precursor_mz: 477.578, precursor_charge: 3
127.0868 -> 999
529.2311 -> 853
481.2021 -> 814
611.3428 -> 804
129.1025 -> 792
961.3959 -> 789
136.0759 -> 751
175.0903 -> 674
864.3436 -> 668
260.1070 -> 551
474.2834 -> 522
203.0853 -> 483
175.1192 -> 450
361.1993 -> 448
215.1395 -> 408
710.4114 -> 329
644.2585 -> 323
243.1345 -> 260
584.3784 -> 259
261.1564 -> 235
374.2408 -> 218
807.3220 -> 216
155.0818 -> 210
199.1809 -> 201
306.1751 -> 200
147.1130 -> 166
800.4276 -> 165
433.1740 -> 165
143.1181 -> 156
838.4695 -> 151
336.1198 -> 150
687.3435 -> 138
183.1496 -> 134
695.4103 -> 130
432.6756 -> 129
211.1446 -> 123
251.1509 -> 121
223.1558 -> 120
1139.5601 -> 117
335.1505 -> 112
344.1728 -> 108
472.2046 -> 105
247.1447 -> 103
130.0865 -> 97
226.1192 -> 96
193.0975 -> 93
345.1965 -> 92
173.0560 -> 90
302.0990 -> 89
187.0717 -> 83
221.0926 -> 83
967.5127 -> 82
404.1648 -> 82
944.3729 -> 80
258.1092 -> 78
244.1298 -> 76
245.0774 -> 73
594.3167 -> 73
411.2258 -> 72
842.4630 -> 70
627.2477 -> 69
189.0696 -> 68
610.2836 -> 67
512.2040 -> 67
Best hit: KYGDEQVHIWR
Estimated probability: 0.99
Also possible: none
Chemical formula: C65H95N19O18 | Intensity explained: 27% | Backbone bonds with an ion: 8 of 10 | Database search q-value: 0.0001 | Protein match: 2,3-bisphosphoglycerate-dependent phosphoglycerate mutase (gpmA, Q8RFG9) | Protein positions: 103-113 | Neutral mass: 1429.712 Da | Order taken from the database: K1-Y2, G3-D4
Matched peaks: imm Y 136.0759, y1 175.1192, internal-GDE 302.0990, y4^2 306.1751, internal-YGD 336.1198, y2-NH3 344.1728, y2 361.1993, y6-NH3^2 411.2258, internal-DEQV 472.2046, y3 474.2834, y4-NH3 594.3167, y4 611.3428, y5 710.4114, y6 838.4695, y7 967.5127, y9 1139.5601
Probable second peptide in the scan: AMGLPPGYDGHC(cam)R (3+), giving b2 203.0853, b3 260.1070, y2 335.1505, y4 529.2311, y5 644.2585, y6 807.3220, y7 864.3436, y8 961.3959

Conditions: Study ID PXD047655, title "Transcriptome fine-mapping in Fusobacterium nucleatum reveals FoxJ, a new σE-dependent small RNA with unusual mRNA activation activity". The sample was prepared from Fusobacterium nucleatum subsp. nucleatum ATCC 23726. The proteins had been digested by trypsin. Acquisition: HCD on Orbitrap Fusion.